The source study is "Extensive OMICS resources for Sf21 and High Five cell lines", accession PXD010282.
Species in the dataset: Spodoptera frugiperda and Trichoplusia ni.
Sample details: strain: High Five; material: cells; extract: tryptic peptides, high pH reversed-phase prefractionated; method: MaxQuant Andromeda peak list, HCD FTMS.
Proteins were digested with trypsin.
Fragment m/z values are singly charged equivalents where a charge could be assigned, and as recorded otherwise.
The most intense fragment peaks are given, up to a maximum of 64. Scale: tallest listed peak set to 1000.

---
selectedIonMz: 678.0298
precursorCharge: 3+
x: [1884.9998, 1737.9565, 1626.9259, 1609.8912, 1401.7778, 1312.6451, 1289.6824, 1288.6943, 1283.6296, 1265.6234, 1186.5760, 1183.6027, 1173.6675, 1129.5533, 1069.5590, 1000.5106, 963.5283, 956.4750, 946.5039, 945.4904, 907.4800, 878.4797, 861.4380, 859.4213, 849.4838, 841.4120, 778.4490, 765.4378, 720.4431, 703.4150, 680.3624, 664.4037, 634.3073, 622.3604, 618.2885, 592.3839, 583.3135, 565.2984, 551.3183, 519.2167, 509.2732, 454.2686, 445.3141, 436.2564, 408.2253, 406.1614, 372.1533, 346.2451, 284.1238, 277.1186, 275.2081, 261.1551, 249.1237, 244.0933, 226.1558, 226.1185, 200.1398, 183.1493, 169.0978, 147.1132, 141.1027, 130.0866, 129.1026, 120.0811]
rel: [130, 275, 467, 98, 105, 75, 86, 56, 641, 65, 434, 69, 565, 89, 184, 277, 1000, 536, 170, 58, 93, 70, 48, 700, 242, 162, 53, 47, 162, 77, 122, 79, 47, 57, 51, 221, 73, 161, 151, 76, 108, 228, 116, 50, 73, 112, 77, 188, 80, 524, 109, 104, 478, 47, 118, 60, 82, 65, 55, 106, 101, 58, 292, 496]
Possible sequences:
  FEEPKLDPINEQFVAKK	99%
Modifications: none; Molecular formula: C94H146N22O28; Precursor error: -0.1 ppm; Share of listed intensity explained: 73%; Bond coverage: 16 of 16; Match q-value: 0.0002; Protein match: ATP synthase-coupling factor 6, mitochondrial-like (LOC113506716, A0A7E5WWW9); Species: Trichoplusia ni; Neutral mass: 2031.068 Da; Order taken from the database: none
Peak annotations: 120.0811: imm(F); 129.1026: y1-H2O+; 130.0866: y1-NH3+; 147.1132: y1+; 200.1398: int AK; 226.1558: int PK; 244.0933: int NE; 249.1237: a2+; 275.2081: y2+; 277.1186: b2+; 346.2451: y3+; 372.1533: int NEQ; 406.1614: b3+; 445.3141: y4+; 454.2686: int PKLD; 551.3183: int PKLDP; 592.3839: y5+; 664.4037: int PKLDPI; 703.4150: y6-NH3+; 720.4431: y6+; 765.4378: y13++; 841.4120: b7-H2O+; 849.4838: y7+; 859.4213: b7+; 878.4797: y15++; 946.5039: y8-NH3+; 956.4750: b8+; 963.5283: y8+; 1069.5590: b9+; 1173.6675: y10+; 1183.6027: b10+; 1288.6943: y11+; 1312.6451: b11+; 1401.7778: y12+; 1609.8912: y14-NH3+; 1626.9259: y14+; 1737.9565: y15-H2O+; 1884.9998: y16+